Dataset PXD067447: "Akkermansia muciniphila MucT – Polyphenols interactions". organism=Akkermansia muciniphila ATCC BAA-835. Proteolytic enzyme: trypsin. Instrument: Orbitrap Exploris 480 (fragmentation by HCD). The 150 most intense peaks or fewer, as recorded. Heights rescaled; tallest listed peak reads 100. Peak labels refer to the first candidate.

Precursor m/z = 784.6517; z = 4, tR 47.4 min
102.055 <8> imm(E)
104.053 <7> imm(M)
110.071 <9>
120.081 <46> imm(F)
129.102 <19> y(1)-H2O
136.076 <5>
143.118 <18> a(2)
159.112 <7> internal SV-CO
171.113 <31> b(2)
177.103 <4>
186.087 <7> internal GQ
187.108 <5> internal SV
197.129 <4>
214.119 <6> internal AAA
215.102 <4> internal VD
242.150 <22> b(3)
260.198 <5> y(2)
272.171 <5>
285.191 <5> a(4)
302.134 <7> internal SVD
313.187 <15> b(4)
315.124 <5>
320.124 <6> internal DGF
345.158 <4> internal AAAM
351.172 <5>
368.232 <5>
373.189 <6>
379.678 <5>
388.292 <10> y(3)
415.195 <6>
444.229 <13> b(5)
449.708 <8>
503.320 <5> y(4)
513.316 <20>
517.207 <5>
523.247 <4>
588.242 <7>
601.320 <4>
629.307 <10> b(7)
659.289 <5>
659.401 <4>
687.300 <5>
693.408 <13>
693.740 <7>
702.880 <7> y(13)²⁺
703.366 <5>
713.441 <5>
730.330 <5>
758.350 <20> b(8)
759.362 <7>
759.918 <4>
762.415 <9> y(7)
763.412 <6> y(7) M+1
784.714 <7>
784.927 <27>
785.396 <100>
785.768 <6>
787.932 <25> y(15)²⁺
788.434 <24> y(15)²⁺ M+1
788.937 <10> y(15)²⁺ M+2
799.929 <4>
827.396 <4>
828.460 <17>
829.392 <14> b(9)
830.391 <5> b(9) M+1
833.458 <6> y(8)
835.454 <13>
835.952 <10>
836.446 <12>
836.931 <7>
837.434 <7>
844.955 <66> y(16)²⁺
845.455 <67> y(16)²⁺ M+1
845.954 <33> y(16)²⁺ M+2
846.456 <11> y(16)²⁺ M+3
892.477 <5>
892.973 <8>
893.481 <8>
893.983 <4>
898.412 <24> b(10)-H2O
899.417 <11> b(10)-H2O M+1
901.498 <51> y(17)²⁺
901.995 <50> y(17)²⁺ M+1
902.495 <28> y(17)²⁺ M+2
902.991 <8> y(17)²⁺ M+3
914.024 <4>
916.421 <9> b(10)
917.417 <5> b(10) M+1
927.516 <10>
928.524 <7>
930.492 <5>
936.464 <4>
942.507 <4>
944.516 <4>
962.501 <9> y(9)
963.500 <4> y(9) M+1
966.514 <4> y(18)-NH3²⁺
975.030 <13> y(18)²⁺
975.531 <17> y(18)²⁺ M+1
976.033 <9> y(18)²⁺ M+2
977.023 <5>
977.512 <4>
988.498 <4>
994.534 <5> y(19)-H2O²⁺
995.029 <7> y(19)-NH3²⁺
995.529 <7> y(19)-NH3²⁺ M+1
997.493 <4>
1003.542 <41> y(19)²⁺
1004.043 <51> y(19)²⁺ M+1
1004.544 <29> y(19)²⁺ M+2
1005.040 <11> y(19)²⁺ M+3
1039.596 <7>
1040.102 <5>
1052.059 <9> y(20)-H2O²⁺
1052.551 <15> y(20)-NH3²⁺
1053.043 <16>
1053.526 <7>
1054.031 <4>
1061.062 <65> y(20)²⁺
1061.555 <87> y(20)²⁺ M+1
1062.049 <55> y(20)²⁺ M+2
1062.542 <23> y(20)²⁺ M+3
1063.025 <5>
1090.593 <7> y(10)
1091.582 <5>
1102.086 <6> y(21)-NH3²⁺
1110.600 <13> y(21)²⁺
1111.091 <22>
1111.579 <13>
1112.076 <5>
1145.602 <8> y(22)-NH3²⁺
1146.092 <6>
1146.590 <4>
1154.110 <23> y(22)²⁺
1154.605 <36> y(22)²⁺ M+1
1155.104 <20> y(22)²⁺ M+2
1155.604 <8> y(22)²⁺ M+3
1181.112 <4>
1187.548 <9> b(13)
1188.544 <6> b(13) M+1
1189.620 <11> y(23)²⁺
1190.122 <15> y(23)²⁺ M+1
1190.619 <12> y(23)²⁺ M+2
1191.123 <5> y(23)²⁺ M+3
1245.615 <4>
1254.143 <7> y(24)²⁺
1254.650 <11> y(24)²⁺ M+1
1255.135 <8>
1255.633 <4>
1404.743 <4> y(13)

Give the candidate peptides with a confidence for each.
* VAAAMGQEASVDGFLNGLNSLKEACGVDKLK: secure, 99%

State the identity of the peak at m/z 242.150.
Identity of m/z 242.150: b(3) - the first 3 residues (VAA), charge 1+.

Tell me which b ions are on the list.
b2, b3, b4, b5, b7, b8, b9, b10 and b13.